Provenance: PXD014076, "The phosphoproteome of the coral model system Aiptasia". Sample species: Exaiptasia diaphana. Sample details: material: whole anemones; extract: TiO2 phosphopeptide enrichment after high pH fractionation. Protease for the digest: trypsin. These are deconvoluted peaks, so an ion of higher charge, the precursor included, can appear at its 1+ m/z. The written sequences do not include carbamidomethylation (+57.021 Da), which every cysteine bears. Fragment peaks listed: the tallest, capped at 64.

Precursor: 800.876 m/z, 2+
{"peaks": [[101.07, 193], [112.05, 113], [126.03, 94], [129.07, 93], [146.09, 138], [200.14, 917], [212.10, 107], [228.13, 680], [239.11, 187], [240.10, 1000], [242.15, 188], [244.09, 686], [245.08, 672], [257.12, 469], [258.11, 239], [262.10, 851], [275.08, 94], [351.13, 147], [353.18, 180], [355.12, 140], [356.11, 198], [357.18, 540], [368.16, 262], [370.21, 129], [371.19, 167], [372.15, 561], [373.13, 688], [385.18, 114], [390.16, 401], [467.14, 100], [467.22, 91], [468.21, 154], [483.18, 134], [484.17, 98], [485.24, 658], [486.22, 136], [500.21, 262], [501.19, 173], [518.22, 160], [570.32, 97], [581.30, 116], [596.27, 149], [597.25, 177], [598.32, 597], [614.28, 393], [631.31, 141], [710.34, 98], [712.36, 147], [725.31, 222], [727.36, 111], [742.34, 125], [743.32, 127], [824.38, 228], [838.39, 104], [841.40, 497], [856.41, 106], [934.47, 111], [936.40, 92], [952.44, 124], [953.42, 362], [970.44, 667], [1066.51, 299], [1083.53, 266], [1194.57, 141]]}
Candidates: {"NIEQLNEELQQQD": "99%"}
Monoisotopic mass: 1599.7376 Da
Share of listed intensity explained: 83%
Cleavages seen: 10 of 12
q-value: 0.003
Annotated peaks:
ion	m/z
y2	262.10
y3	390.16
y4	518.22
y5	631.31
b2	228.13
b3	357.18
b4	485.24
b5	598.32
b6	712.36
b7	841.40
b8	970.44
b9	1083.53
y2-H2O	244.09
y2-NH3	245.08
y3-H2O	372.15
y3-NH3	373.13
y4-H2O	500.21
y4-NH3	501.19
y5-NH3	614.28
y6-H2O	742.34
y6-NH3	743.32
b4-H2O	467.22
b4-NH3	468.21
b5-NH3	581.30
b7-NH3	824.38
b8-H2O	952.44
b8-NH3	953.42
b9-NH3	1066.51
b10-NH3	1194.57
a2	200.14
a5	570.32
EQ-H2O internal	240.10
QL internal	242.15
QQ internal	257.12
EQ internal	258.11
IEQ-H2O internal	353.18
LQQ internal	370.21
IEQ internal	371.19
QQQ internal	385.18
LNEE internal	486.22
imm Q	101.07